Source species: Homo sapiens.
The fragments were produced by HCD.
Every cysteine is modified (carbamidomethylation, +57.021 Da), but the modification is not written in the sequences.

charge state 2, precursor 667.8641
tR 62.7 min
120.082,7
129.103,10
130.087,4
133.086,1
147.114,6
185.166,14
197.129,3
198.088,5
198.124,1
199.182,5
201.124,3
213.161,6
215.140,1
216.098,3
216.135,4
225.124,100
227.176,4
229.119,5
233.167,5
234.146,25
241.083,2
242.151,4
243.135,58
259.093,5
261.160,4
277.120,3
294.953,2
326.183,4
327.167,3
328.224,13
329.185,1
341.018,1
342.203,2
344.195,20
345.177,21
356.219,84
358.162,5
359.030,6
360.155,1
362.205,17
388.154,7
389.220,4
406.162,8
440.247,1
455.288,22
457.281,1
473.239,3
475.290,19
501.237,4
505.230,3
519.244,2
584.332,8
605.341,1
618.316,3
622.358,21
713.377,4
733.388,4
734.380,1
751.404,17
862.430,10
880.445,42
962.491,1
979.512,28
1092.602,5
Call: [Acetyl]-SILVEEFLQSK - confident
Modifications: acetylation on the N-terminus
Calculated monoisotopic mass: 1333.7129 Da
Bonds covered: 9 of 10
Protein's organism: Homo sapiens
Order taken from the database: S1-I2
Peak identities: 120.082 imm(F) | 129.103 y1-H2O | 130.087 y1-NH3 | 147.114 y1 | 185.166 int(LV-CO) | 198.088 int(QS-H2O) | 199.182 int(IL-CO) | 201.124 int(VE-CO) | 213.161 int(LV) | 215.140 a2 | 216.098 int(QS) | 216.135 y2-H2O | 225.124 b2-H2O | 227.176 int(IL) | 229.119 int(VE) | 233.167 int(FL-CO) | 234.146 y2 | 241.083 int(EE-H2O) | 242.151 int(LQ) | 243.135 b2 | 259.093 int(EE) | 261.160 int(FL) | 277.120 int(EF) | 328.224 a3 | 329.185 int(LQS) | 342.203 int(LVE) | 344.195 y3-H2O | 345.177 y3-NH3 | 356.219 b3 | 358.162 int(VEE) | 362.205 y3 | 388.154 int(EEF-H2O) | 389.220 int(FLQ) | 406.162 int(EEF) | 455.288 b4 | 457.281 y4-H2O | 475.290 y4 | 505.230 int(VEEF) | 519.244 int(EEFL) | 584.332 b5 | 622.358 y5 | 713.377 b6 | 733.388 y6-H2O | 734.380 y6-NH3 | 751.404 y6 | 862.430 y7-H2O | 880.445 y7 | 962.491 y8-NH3 | 979.512 y8 | 1092.602 y9